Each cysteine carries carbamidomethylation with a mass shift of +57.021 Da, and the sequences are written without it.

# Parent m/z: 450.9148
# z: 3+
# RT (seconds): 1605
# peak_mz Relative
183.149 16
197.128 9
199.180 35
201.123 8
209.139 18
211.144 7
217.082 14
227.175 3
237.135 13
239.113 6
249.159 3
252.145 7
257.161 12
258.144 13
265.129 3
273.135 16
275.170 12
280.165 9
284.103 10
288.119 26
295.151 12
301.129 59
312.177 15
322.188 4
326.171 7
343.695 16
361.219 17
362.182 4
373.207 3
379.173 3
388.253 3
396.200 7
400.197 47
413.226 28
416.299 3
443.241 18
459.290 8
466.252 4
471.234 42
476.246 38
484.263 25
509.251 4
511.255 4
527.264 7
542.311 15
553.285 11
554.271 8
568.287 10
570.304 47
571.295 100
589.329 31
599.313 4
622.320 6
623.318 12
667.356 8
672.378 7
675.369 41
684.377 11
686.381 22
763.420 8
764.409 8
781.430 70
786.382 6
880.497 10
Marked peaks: y2-NH3 at 295.15, y2 at 312.18, int ISAT at 373.21, y3-NH3 at 396.20, int VYH at 400.20, y3 at 413.23, a4 at 443.24, y4-H2O at 466.25, b4 at 471.23, y4 at 484.26, a5 at 542.31, y5-H2O at 553.29, y5-NH3 at 554.27, b5 at 570.30, y5 at 571.30, b6 at 667.36, y6 at 684.38, y7-H2O at 763.42, y7-NH3 at 764.41, y7 at 781.43, y8 at 880.50
Potential peptides:
1. AVYHVPISATHR, probability 99%
PTMs: none
Monoisotopic mass: 1349.7204 Da
Precursor mass error: +1.6 ppm
Matched intensity: 47%
Bond coverage: 7 of 11
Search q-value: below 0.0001
Source protein: Uncharacterized protein (LMXM_14_0260, E9APL9)
Protein positions: 136-147
Taxon: Leishmania mexicana
Neutral mass: 1349.723 Da
Apparently also in the isolation window: AGSPLDVSR, charge 2, m/z 451.24; its peaks: y3 at 361.22, y4 at 476.25, y5 at 589.33, y6 at 686.38

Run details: Sample: Leishmania mexicana MHOM/GT/2001/U1103. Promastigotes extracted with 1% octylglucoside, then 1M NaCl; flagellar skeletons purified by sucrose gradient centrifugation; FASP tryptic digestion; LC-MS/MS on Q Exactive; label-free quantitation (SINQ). Recorded for this sample: strain: MHOM/GT/2001/U1103 Cas9 T7; material: flagellar skeletons (axonemes) of promastigotes; genotype: parental (Cas9 T7); extract: detergent- and salt-insoluble flagellar skeleton fraction. Proteins were proteolysed with trypsin. Precursors were fragmented using HCD; instrument: Q Exactive.